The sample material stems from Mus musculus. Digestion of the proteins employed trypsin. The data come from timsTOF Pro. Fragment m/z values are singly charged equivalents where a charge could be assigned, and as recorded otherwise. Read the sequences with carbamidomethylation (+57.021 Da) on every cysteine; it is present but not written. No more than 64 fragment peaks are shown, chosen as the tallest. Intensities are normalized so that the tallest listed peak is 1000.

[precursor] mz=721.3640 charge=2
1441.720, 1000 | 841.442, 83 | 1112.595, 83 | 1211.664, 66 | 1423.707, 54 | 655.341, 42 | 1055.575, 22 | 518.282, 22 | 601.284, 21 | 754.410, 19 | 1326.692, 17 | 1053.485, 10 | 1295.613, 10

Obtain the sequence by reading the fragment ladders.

The precursor sits at m/z 721.3640 with charge 2+, so the neutral mass is 1440.713 Da.

From a start of water plus a proton (19.018), the y ions read from the C-terminal end:
y ion 518.282: +499.264 = unidentified residues
y ion 655.341: +137.059 = H
y ion 754.410: +99.069 = V
y ion 841.442: +87.032 = S
y ion 1055.575: +214.133 = possibly L/I + T
y ion 1112.595: +57.020 = G
y ion 1211.664: +99.069 = V
y ion 1326.692: +115.028 = D
Remaining mass between the last y ion and MH+: 115.03 = D

b series from the N-terminal end, starting value H+ (1.007):
b ion 601.284: +600.277 = unidentified residues
b ion 1053.485: +452.201 = unidentified residues
b ion 1295.613: +242.128 = possibly E + L/I, or K + N
From the final b ion to the whole peptide (MH+ minus water): 128.10 = K

The complement of y 518.282 lies 129.04 from b 1053.485: E

What the steps support is DDVG(214.133 Da)SVHE(242.128 Da)K; they leave the rest open.

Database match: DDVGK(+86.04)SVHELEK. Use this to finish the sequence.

K(+86.04) accounts for the 214.133 gap (calc. 214.132).
LE accounts for the 242.128 gap (calc. 242.127).
The whole peptide comes to 1440.710 Da, against 1440.713 measured.

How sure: strong, 90%
Matched peaks:
518.282  y4
601.284  b5
655.341  y5
754.410  y6
841.442  y7
1053.485  b9
1055.575  y8
1112.595  y9
1211.664  y10
1295.613  b11
1326.692  y11
1441.720  precursor